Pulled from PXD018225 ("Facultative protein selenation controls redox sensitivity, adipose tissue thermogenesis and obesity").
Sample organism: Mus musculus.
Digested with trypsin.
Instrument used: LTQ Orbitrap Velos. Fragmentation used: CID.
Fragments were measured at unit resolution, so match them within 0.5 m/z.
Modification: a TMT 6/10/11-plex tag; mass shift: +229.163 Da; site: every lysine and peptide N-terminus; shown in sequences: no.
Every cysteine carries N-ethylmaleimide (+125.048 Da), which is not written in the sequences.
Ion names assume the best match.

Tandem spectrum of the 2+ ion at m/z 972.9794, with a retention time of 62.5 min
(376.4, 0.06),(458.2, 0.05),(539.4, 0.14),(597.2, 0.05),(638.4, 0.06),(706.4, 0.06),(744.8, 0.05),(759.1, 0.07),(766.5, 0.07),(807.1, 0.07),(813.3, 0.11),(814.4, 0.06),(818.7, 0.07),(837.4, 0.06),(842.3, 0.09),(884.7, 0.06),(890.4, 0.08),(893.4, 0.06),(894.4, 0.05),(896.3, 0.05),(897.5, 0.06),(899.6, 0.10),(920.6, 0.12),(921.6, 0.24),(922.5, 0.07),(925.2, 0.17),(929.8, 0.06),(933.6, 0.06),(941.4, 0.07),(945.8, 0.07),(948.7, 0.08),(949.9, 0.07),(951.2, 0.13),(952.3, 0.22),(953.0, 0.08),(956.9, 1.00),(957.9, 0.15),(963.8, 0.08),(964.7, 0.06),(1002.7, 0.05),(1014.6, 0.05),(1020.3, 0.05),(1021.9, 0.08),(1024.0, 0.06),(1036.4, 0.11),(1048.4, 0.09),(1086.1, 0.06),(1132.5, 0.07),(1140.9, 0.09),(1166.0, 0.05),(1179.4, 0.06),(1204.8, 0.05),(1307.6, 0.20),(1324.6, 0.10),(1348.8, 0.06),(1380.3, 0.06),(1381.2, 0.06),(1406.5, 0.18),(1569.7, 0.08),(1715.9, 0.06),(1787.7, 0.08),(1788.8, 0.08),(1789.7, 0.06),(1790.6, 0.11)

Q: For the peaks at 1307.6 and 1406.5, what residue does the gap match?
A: Observed difference: 98.9. Matching residue: valine (V). Residue mass: 99.1.

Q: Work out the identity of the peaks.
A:
- 376.4: y1
- 539.4: y2
- 638.4: y3
- 766.5: y4
- 897.5: y5
- 1324.6: y8
- 458.2: b1
- 1048.4: b5
- 1179.4: b6
- 1307.6: b7
- 1406.5: b8
- 1569.7: b9

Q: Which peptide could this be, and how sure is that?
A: CYCQAMQVYK
Certainty: 0.99
Could also be: -

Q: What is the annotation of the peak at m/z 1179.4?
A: The identity of the m/z 1179.4 peak is b6: the first 6 residues (CYCQAM), charge 1+.